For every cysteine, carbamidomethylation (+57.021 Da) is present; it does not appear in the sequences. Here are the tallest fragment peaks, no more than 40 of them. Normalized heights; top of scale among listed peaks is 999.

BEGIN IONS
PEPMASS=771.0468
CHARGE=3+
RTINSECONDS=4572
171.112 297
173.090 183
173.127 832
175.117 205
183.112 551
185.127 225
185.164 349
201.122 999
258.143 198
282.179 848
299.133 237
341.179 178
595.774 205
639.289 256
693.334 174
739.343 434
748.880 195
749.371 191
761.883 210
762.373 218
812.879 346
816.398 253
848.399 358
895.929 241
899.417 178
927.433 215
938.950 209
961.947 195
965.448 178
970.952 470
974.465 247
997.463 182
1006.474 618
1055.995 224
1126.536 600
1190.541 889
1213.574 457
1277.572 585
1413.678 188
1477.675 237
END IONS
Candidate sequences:
1. VTVASGTAFSLSPEAAERM[+15.9949]NEK: 0.90
PTMs: oxidation on M19; Calculated mass: 2310.1162 Da; Share of listed intensity explained: 80%; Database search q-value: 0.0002; Order taken from the database: V1-T2, G6-T7, S10-L11, P13-E17, R18-K22
Assignments: 171.112 -> internal VA | 173.090 -> internal TA | 173.127 -> a2 | 183.112 -> b2-H2O | 201.122 -> b2 | 258.143 -> y2-H2O | 282.179 -> b3-H2O | 595.774 -> y10++ | 639.289 -> y11++ | 693.334 -> y5 | 739.343 -> y13++ | 812.879 -> y14++ | 816.398 -> y15-CH4SO++ | 848.399 -> y15++ | 927.433 -> y17++ | 938.950 -> y18-CH4SO++ | 961.947 -> y18-H2O++ | 970.952 -> y18++ | 974.465 -> y19-CH4SO++ | 997.463 -> y19-H2O++ | 1006.474 -> y19++ | 1055.995 -> y20++ | 1126.536 -> y10-CH4SO | 1190.541 -> y10 | 1213.574 -> y11-CH4SO | 1277.572 -> y11 | 1477.675 -> y13

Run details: Recorded for this sample: organism: Homo sapiens; material: dental calculus (archaeological). The digestion used trypsin. For these measurements the instrument was Q Exactive Plus and fragmentation was done by HCD.